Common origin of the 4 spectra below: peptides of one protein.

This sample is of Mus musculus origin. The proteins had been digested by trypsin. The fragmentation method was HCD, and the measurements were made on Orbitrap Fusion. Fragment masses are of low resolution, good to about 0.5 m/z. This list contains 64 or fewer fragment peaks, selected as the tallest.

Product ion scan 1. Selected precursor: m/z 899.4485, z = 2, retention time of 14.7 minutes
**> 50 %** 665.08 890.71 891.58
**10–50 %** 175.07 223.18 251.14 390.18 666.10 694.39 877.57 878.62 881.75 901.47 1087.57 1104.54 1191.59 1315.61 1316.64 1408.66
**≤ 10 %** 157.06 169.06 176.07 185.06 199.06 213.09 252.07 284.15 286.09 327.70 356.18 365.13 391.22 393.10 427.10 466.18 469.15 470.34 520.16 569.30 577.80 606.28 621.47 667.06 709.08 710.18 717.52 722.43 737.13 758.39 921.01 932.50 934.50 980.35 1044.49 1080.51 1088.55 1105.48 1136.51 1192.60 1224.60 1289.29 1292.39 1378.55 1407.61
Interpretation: ALVADSHPESERISMR (prob. 99%)
Identified fragments:
157.06  y1-H2O or a2
175.07  y1
185.06  b2
284.15  b3
393.10  y3
470.34  b5
621.47  y10++
665.08  y11++
694.39  b7
722.43  y12++
890.71  parent-H2O++
1087.57  y9-NH3
1088.55  y9-NH3 M+1
1104.54  y9
1105.48  y9 M+1
1136.51  b11
1224.60  y10-NH3

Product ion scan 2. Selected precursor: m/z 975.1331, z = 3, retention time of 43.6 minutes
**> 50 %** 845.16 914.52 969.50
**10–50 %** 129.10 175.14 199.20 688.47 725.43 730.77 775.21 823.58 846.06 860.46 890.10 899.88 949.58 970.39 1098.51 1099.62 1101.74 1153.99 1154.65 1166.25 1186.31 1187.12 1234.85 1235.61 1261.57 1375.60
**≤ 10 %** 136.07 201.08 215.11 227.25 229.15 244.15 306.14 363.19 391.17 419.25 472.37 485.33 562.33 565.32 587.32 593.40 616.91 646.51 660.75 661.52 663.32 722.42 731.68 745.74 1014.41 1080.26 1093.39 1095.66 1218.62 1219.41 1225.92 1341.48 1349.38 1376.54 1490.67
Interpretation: LLTQHENIKNEIDNYEEDYQKMR (prob. 99%)
Identified fragments:
136.07  Y immonium
175.14  y1
199.20  a2
227.25  b2
306.14  y2
363.19  y5++
485.33  y7++
562.33  y4
565.32  a5
593.40  b5
660.75  b11++
688.47  y10++
722.42  b6
725.43  y5
745.74  y11++
775.21  b13++
899.88  y21+++
949.58  b8
969.50  y7
970.39  y7 M+1
1098.51  y8
1099.62  y8 M+1
1101.74  y17++
1166.25  y18++
1234.85  y19++
1261.57  y9
1349.38  y21++
1375.60  y10
1376.54  y10 M+1
1490.67  y11

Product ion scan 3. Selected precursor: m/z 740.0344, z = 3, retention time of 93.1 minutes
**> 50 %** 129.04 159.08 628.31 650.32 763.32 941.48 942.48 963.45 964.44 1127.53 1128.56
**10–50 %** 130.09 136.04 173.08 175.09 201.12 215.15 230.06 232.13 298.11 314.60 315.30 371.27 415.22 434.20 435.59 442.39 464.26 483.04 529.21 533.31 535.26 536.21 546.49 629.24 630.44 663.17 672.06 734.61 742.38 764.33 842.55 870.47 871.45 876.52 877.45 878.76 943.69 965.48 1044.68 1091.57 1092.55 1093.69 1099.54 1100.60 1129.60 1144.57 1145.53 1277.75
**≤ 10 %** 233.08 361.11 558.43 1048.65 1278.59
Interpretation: RENEVLEAWKSLLDACEGR (prob. 99%)
Identified fragments:
129.04  a1
159.08  W immonium
175.09  y1
215.15  y2-NH3
232.13  y2
314.60  b5++
361.11  y3
371.27  b6++
464.26  y4
529.21  b4
535.26  y5
546.49  y10++
628.31  b5 or b10++
650.32  y6
663.17  b17+++ or b11-H2O++
672.06  b11++
763.32  y7
764.33  y7 M+1
842.55  b14++
870.47  b7
871.45  b7 M+1
876.52  y8
941.48  b8
963.45  y9
964.44  y9 M+1
1091.57  y10
1127.53  b9
1277.75  y11
1278.59  y11 M+1

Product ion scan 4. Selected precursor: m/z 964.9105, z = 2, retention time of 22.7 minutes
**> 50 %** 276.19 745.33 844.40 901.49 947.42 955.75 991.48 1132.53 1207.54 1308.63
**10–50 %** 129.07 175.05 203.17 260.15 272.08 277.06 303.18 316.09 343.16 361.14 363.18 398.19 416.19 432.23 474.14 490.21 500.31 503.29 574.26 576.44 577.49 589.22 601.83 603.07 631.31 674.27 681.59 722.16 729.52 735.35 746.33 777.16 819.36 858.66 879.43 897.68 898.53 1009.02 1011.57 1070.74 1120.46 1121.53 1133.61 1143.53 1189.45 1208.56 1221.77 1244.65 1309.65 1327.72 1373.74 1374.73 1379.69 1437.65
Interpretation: MAGTMETSEM[Oxidation]VNGAAEQR (prob. 99%)
Identified fragments:
175.05  a2 or y1
203.17  b2
260.15  b3
303.18  y2
343.16  b4-H2O
361.14  b4
432.23  y3
474.14  b5-H2O
503.29  y4
574.26  y5
631.31  y6
722.16  b7
745.33  y7
746.33  y7 M+1
844.40  y8
955.75  parent-H2O++
991.48  y9
1120.46  y10
1121.53  y10 M+1
1189.45  y11-H2O
1207.54  y11
1208.56  y11 M+1
1308.63  y12
1309.65  y12 M+1
1437.65  y13

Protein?
Spectrin beta chain, non-erythrocytic 1 (Sptbn1, Q62261).